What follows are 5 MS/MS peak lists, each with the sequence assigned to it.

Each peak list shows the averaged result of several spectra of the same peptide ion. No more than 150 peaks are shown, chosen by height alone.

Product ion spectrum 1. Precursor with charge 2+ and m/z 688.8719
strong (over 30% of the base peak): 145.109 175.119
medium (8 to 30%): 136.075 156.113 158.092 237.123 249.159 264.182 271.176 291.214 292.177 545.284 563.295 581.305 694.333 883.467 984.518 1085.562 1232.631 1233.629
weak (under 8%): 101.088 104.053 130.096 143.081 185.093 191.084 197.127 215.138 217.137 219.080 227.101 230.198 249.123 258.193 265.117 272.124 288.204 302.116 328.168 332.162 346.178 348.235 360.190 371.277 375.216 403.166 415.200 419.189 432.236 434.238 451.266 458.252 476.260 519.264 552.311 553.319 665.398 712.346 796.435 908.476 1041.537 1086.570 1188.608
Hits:
1) (+144.10)-FTTSMITYIR [secure]
Species: Arabidopsis thaliana
Labelled peaks: y1 +R = 175.12 | y2 +I = 288.20 | y3 +Y = 451.27 | y4 +T = 552.31 | y5 +I = 665.40 | y6 +M = 796.44 | y7 +S = 883.47 | y8 +T = 984.52 | y9 +T = 1085.56 | b1 +(+144.10)-F = 292.18 | b4 +TTS = 581.31 | b5 +M = 712.35 | y1-NH3 = 158.09 | y2-NH3 = 271.18 | y3-NH3 = 434.24 | b2-H2O = 375.22 | b3-H2O = 476.26 | b4-H2O = 563.30 | b5-H2O = 694.33 | b7-H2O = 908.48 | a1 = 264.18 | SM-CO internal = 191.08 | IT-H2O internal = 197.13 | IT internal = 215.14 | SM internal = 219.08 | TY-CO internal = 237.12 | TY internal = 265.12 | MIT-H2O internal = 328.17 | SMI internal = 332.16 | MIT internal = 346.18 | immonium M = 104.05 | immonium Y = 136.08 | cleaved tag = 145.11 | y4 iso1 = 553.32 | y9 iso1 = 1086.57

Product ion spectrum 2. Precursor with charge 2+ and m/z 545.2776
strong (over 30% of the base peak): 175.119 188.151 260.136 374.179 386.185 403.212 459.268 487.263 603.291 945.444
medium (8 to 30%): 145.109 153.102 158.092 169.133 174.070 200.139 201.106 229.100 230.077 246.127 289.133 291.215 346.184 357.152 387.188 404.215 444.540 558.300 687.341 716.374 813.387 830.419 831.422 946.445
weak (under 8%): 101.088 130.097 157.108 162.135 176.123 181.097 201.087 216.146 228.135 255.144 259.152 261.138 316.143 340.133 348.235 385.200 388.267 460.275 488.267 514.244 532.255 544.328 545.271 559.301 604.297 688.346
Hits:
1) (+144.10)-DNIAEPMR [secure]
Species: Arabidopsis thaliana
Labelled peaks: y1 +R = 175.12 | y3 +PM = 403.21 | y4 +E = 532.26 | y5 +A = 603.29 | y6 +I = 716.37 | y7 +N = 830.42 | b1 +(+144.10)-D = 260.14 | b2 +N = 374.18 | b3 +I = 487.26 | b4 +A = 558.30 | b5 +E = 687.34 | y1-H2O = 157.11 | y1-NH3 = 158.09 | y2-NH3 = 289.13 | y3-H2O = 385.20 | y3-NH3 = 386.19 | y4-H2O = 514.24 | y7-NH3 = 813.39 | b2-NH3 = 357.15 | a2 = 346.18 | a3 = 459.27 | parent++ = 545.27 | NI-CO internal = 200.14 | AE internal = 201.09 | PM-CO internal = 201.11 | NI internal = 228.14 | PM internal = 229.10 | cleaved tag = 145.11 | y1 iso1 = 176.12 | b1 iso1 = 261.14 | y3-NH3 iso1 = 387.19 | y3 iso1 = 404.22 | a3 iso1 = 460.28 | b3 iso1 = 488.27 | b4 iso1 = 559.30 | y5 iso1 = 604.30 | b5 iso1 = 688.35 | y7 iso1 = 831.42

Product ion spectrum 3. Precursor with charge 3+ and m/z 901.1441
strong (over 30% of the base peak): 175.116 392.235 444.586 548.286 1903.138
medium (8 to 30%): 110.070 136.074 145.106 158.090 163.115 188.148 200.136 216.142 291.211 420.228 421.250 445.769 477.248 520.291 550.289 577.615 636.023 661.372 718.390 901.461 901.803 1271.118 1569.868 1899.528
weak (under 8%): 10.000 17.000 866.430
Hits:
1) (+144.10)-AGFGALGIRPSPPGREESVEEFVR [probable]
Species: Arabidopsis thaliana
Labelled peaks: y1 +R = 175.12 | y3 +FV = 421.25 | y4 +E = 550.29 | b1 +(+144.10)-A = 216.14 | b3 +GF = 420.23 | b4 +G = 477.25 | b5 +A = 548.29 | b6 +L = 661.37 | b7 +G = 718.39 | y1-NH3 = 158.09 | a1 = 188.15 | a3 = 392.24 | a5 = 520.29 | cleaved tag = 145.11

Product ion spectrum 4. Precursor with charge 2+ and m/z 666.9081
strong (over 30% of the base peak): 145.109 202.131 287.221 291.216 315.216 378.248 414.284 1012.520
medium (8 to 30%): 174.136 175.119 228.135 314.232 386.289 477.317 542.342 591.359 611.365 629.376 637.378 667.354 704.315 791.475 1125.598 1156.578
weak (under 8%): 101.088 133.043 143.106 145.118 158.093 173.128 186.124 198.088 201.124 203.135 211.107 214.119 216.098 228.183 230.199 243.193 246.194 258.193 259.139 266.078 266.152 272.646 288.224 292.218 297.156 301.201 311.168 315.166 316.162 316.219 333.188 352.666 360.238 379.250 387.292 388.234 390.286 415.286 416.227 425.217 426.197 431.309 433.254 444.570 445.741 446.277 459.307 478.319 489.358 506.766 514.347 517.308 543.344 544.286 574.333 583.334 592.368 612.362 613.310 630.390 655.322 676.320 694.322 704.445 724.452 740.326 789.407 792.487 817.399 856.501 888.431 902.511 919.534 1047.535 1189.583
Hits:
1) (+144.10)-GIVQSINVSK(+144.10) [secure]
Species: Arabidopsis thaliana
Labelled peaks: y1 +K(+144.10) = 291.22 | y2 +S = 378.25 | y3 +V = 477.32 | y4 +N = 591.36 | y5 +I = 704.45 | y6 +S = 791.48 | y7 +Q = 919.53 | b1 +(+144.10)-G = 202.13 | b2 +I = 315.22 | b3 +V = 414.28 | b4 +Q = 542.34 | b5 +S = 629.38 | b7 +IN = 856.50 | y2-H2O = 360.24 | y3-H2O = 459.31 | y4-NH3 = 574.33 | y7-NH3 = 902.51 | b5-H2O = 611.37 | b6-H2O = 724.45 | a1 = 174.14 | a2 = 287.22 | a3 = 386.29 | a4 = 514.35 | SI-CO internal = 173.13 | NV-CO internal = 186.12 | QS-H2O internal = 198.09 | SI internal = 201.12 | NV internal = 214.12 | QS internal = 216.10 | VQ internal = 228.14 | VQS-H2O internal = 297.16 | VQS internal = 315.17 | cleaved tag = 145.11 | b1 iso1 = 203.14 | a2 iso1 = 288.22 | y1 iso1 = 292.22 | b2 iso1 = 316.22 | y2 iso1 = 379.25 | a3 iso1 = 387.29 | b3 iso1 = 415.29 | y3 iso1 = 478.32 | b4 iso1 = 543.34 | y4 iso1 = 592.37 | b5-H2O iso1 = 612.36 | b5 iso1 = 630.39 | y6 iso1 = 792.49

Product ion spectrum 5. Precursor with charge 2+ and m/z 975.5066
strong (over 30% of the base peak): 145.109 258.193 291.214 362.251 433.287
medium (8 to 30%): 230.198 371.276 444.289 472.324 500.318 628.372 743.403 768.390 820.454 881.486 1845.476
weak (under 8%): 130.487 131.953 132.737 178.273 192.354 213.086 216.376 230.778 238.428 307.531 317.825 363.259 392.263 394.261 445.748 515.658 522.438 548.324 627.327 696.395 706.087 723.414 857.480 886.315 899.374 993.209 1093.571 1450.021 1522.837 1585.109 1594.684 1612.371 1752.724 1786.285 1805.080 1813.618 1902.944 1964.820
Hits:
1) (+144.10)-LLEQDNPDLGYDAAK(+144.10) [secure]
Labelled peaks: y1 +K(+144.10) = 291.21 | y2 +A = 362.25 | y3 +A = 433.29 | y7 = 881.49 | y9 +PD = 1093.57 | b1 +(+144.10)-L = 258.19 | b2 +L = 371.28 | b3 +E = 500.32 | b4 +Q = 628.37 | b5 +D = 743.40 | a1 = 230.20 | a3 = 472.32 | PD internal = 213.09 | cleaved tag = 145.11 | y2 iso1 = 363.26

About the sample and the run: Organism: Arabidopsis thaliana. Method used for fragmentation: HCD.